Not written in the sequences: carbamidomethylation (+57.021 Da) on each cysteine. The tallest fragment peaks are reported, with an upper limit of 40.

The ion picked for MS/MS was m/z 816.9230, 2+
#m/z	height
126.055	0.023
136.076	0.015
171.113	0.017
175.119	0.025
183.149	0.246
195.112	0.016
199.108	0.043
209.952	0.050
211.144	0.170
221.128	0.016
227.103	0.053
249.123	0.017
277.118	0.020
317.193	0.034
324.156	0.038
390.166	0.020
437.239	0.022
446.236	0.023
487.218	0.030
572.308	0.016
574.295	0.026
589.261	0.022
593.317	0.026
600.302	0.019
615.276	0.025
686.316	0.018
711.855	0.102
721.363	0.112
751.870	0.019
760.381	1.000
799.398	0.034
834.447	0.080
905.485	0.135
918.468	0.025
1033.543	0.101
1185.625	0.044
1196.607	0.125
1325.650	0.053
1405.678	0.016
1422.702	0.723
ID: LPPEYQAIFQEAAR, near certain, 99%
Modified residues: none | Elemental formula: C75H113N19O22 | Calculated monoisotopic mass: 1631.8308 Da | Error: +0.4 ppm | Intensity explained: 93% | Backbone bonds with an ion: 12 of 13 | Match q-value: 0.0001 | Order not shown by the fragments: none
Marked peaks: 760.381 y13 2+, 1422.702 y12, 183.149 a2, 211.144 b2, 905.485 y8, 1196.607 y10, 721.363 y6, 711.855 y12 2+, 1033.543 y9, 834.447 y7, 227.103 internal PE, 1325.650 y11, 199.108 internal PE-CO, 324.156 internal PPE, 317.193 y3, 799.398 b7, 487.218 internal PPEY, 574.295 y5, 175.119 y1, 615.276 internal PPEYQ, 446.236 y4, 589.261 internal PEYQA, 437.239 b4, 390.166 internal PEY, 751.870 y13-NH3 2+, 600.302 b5, 686.316 internal PPEYQA, 1405.678 y12-NH3, 572.308 a5, 195.112 internal PP, 136.076 Y immonium

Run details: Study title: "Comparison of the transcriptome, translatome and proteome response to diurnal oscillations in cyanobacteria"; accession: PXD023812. The sample under study is from Synechocystis sp. PCC 6803 substr. GT-I. Peptides were generated by digestion with trypsin. Instrument: Q Exactive HF, HCD.